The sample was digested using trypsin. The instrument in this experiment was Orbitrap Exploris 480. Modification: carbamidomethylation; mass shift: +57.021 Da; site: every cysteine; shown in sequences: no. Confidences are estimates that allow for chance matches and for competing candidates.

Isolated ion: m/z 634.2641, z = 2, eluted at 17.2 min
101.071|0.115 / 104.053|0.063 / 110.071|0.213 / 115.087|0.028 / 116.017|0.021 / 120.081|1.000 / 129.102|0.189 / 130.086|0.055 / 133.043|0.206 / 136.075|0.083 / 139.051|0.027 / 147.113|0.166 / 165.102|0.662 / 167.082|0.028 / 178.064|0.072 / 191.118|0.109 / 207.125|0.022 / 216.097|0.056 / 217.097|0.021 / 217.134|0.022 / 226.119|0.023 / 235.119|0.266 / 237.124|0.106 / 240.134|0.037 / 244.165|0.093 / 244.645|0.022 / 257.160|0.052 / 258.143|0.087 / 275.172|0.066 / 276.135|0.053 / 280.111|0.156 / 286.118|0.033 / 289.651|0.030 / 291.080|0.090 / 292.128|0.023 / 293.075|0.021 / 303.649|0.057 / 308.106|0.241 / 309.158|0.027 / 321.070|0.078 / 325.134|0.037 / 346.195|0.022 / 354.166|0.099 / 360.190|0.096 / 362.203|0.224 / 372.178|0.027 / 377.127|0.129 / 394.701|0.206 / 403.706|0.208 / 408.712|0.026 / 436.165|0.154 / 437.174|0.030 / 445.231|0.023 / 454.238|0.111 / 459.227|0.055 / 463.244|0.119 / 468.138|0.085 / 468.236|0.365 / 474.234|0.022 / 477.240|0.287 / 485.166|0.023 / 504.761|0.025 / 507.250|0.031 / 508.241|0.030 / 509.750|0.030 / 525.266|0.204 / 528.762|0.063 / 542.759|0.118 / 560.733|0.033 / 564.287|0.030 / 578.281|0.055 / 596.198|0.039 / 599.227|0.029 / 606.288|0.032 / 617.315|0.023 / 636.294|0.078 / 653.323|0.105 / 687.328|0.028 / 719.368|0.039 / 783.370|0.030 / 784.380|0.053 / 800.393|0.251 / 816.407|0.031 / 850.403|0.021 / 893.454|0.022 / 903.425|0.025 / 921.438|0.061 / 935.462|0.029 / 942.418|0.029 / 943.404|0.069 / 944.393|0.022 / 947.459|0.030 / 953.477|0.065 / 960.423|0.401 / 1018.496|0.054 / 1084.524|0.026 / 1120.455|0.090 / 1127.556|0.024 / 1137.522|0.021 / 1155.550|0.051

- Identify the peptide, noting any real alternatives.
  {"FCCFQYSQK": "99%"}

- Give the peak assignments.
  imm Q (101.07); imm F (120.08); y1-H2O (129.10); y1-NH3 (130.09); imm C(cam) (133.04); imm Y (136.08); y1 (147.11); y2-H2O (257.16); y2-NH3 (258.14); y2 (275.17); a2 (280.11); b2 (308.11); y3 (362.20); internal-CFQ (436.17); b3 (468.14); y4-NH3 (508.24); y4 (525.27); y8++ (560.73); internal-CCFQ (596.20); internal-CFQY (599.23); y5-NH3 (636.29); y5 (653.32); y6-NH3 (783.37); y6 (800.39); y7-H2O (942.42); y7-NH3 (943.40); y7 (960.42); y8 (1120.46)

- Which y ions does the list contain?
  y1, y2, y3, y4, y5, y6, y7 and y8.